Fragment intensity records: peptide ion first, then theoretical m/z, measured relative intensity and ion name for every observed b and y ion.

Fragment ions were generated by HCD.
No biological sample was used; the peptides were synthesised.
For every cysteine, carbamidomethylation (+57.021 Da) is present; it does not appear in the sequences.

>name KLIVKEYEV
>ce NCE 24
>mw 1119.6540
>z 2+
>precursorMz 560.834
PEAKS
m/z = 118.086 i = 11 id = y(1)
m/z = 242.186 i = 26 id = b(2)
m/z = 247.129 i = 7 id = y(2)
m/z = 355.270 i = 24 id = b(3)
m/z = 410.192 i = 5 id = y(3)
m/z = 437.773 i = 5 id = b(7)^2+
m/z = 440.245 i = 2 id = y(7)^2+
m/z = 454.339 i = 33 id = b(4)
m/z = 502.295 i = 61 id = b(8)^2+
m/z = 539.235 i = 4 id = y(4)
m/z = 582.434 i = 9 id = b(5)
m/z = 667.330 i = 24 id = y(5)
m/z = 711.476 i = 9 id = b(6)
m/z = 766.398 i = 48 id = y(6)
m/z = 874.540 i = 18 id = b(7)
m/z = 879.482 i = 100 id = y(7)
m/z = 992.566 i = 77 id = y(8)
m/z = 1003.582 i = 18 id = b(8)
//

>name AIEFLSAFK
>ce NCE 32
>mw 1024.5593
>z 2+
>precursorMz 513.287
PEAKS
m/z = 147.113 i = 8 id = y(1)
m/z = 185.128 i = 48 id = b(2)
m/z = 283.171 i = 2 id = y(5)^2+
m/z = 294.181 i = 20 id = y(2)
m/z = 314.171 i = 9 id = b(3)
m/z = 365.218 i = 13 id = y(3)
m/z = 452.250 i = 34 id = y(4)
m/z = 461.239 i = 2 id = b(4)
m/z = 565.334 i = 21 id = y(5)
m/z = 712.403 i = 41 id = y(6)
m/z = 841.445 i = 100 id = y(7)
m/z = 954.529 i = 2 id = y(8)
//

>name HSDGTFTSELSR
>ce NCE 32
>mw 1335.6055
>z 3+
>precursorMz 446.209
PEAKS
m/z = 175.119 i = 23 id = y(1)
m/z = 188.121 i = 1 id = y(3)^2+
m/z = 225.098 i = 21 id = b(2)
m/z = 262.151 i = 26 id = y(2)
m/z = 340.125 i = 6 id = b(3)
m/z = 373.659 i = 4 id = b(7)^2+
m/z = 375.235 i = 63 id = y(3)
m/z = 397.147 i = 13 id = b(4)
m/z = 498.194 i = 44 id = b(5)
m/z = 504.278 i = 51 id = y(4)
m/z = 591.310 i = 100 id = y(5)
m/z = 645.263 i = 25 id = b(6)
m/z = 692.357 i = 41 id = y(6)
m/z = 746.310 i = 2 id = b(7)
m/z = 833.342 i = 1 id = b(8)
m/z = 839.426 i = 3 id = y(7)
m/z = 962.385 i = 1 id = b(9)
//

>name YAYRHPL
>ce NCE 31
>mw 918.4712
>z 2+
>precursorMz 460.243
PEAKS
m/z = 132.102 i = 3 id = y(1)
m/z = 229.155 i = 100 id = y(2)
m/z = 235.108 i = 9 id = b(2)
m/z = 343.193 i = 3 id = y(5)^2+
m/z = 346.169 i = 6 id = b(5)^2+
m/z = 366.214 i = 4 id = y(3)
m/z = 378.711 i = 10 id = y(6)^2+
m/z = 394.696 i = 3 id = b(6)^2+
m/z = 522.315 i = 6 id = y(4)
m/z = 554.272 i = 55 id = b(4)
m/z = 685.378 i = 40 id = y(5)
m/z = 691.331 i = 61 id = b(5)
m/z = 756.415 i = 49 id = y(6)
//

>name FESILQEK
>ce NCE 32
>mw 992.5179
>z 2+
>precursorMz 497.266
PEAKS
m/z = 147.113 i = 6 id = y(1)
m/z = 276.155 i = 17 id = y(2)
m/z = 277.118 i = 48 id = b(2)
m/z = 364.150 i = 10 id = b(3)
m/z = 404.214 i = 20 id = y(3)
m/z = 517.298 i = 44 id = y(4)
m/z = 630.382 i = 12 id = y(5)
m/z = 717.414 i = 100 id = y(6)
m/z = 846.457 i = 22 id = y(7)
//

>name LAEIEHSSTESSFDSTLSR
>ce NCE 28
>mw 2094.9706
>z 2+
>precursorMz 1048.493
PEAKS
m/z = 175.119 i = 7 id = y(1)
m/z = 185.128 i = 8 id = b(2)
m/z = 314.171 i = 41 id = b(3)
m/z = 375.235 i = 6 id = y(3)
m/z = 556.298 i = 11 id = b(5)
m/z = 563.315 i = 65 id = y(5)
m/z = 678.342 i = 11 id = y(6)
m/z = 693.357 i = 66 id = b(6)
m/z = 770.847 i = 100 id = y(14)^2+
m/z = 780.389 i = 42 id = b(7)
m/z = 825.410 i = 9 id = y(7)
m/z = 835.369 i = 33 id = y(15)^2+
m/z = 867.421 i = 13 id = b(8)
m/z = 891.911 i = 58 id = y(16)^2+
m/z = 912.442 i = 22 id = y(8)
m/z = 956.432 i = 41 id = y(17)^2+
m/z = 991.951 i = 11 id = y(18)^2+
m/z = 999.474 i = 43 id = y(9)
m/z = 1097.511 i = 22 id = b(10)
m/z = 1128.517 i = 27 id = y(10)
m/z = 1229.564 i = 24 id = y(11)
m/z = 1316.596 i = 66 id = y(12)
m/z = 1403.629 i = 75 id = y(13)
m/z = 1533.670 i = 11 id = b(14)
m/z = 1540.687 i = 40 id = y(14)
m/z = 1669.730 i = 11 id = y(15)
//

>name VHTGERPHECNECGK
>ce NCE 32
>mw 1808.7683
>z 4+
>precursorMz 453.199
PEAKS
m/z = 147.113 i = 40 id = y(1)
m/z = 182.586 i = 3 id = y(3)^2+
m/z = 204.134 i = 51 id = y(2)
m/z = 237.135 i = 97 id = b(2)
m/z = 305.491 i = 9 id = b(8)^3+
m/z = 338.182 i = 9 id = b(3)
m/z = 340.677 i = 4 id = b(6)^2+
m/z = 348.505 i = 12 id = b(9)^3+
m/z = 364.165 i = 87 id = y(3)
m/z = 384.144 i = 5 id = y(6)^2+
m/z = 401.849 i = 11 id = b(10)^3+
m/z = 439.863 i = 4 id = b(11)^3+
m/z = 457.733 i = 33 id = b(8)^2+
m/z = 482.877 i = 5 id = b(12)^3+
m/z = 491.538 i = 7 id = y(12)^3+
m/z = 493.208 i = 32 id = y(4)
m/z = 517.195 i = 3 id = y(8)^2+
m/z = 522.255 i = 16 id = b(9)^2+
m/z = 525.221 i = 100 id = y(13)^3+
m/z = 565.721 i = 12 id = y(9)^2+
m/z = 570.907 i = 76 id = y(14)^3+
m/z = 602.270 i = 9 id = b(10)^2+
m/z = 607.250 i = 42 id = y(5)
m/z = 643.772 i = 5 id = y(10)^2+
m/z = 659.291 i = 17 id = b(11)^2+
m/z = 708.293 i = 7 id = y(11)^2+
m/z = 723.813 i = 15 id = b(12)^2+
m/z = 736.804 i = 45 id = y(12)^2+
m/z = 767.281 i = 26 id = y(6)
m/z = 787.328 i = 42 id = y(13)^2+
m/z = 896.324 i = 14 id = y(7)
//

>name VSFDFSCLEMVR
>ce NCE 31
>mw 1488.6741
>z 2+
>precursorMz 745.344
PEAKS
m/z = 175.119 i = 21 id = y(1)
m/z = 187.108 i = 26 id = b(2)
m/z = 274.187 i = 9 id = y(2)
m/z = 334.176 i = 2 id = b(3)
m/z = 404.196 i = 5 id = y(6)^2+
m/z = 405.228 i = 20 id = y(3)
m/z = 449.203 i = 14 id = b(4)
m/z = 521.246 i = 4 id = y(8)^2+
m/z = 534.270 i = 22 id = y(4)
m/z = 647.354 i = 23 id = y(5)
m/z = 807.385 i = 43 id = y(6)
m/z = 894.417 i = 100 id = y(7)
m/z = 1041.486 i = 63 id = y(8)
m/z = 1156.513 i = 70 id = y(9)
m/z = 1303.581 i = 27 id = y(10)
m/z = 1390.613 i = 18 id = y(11)
//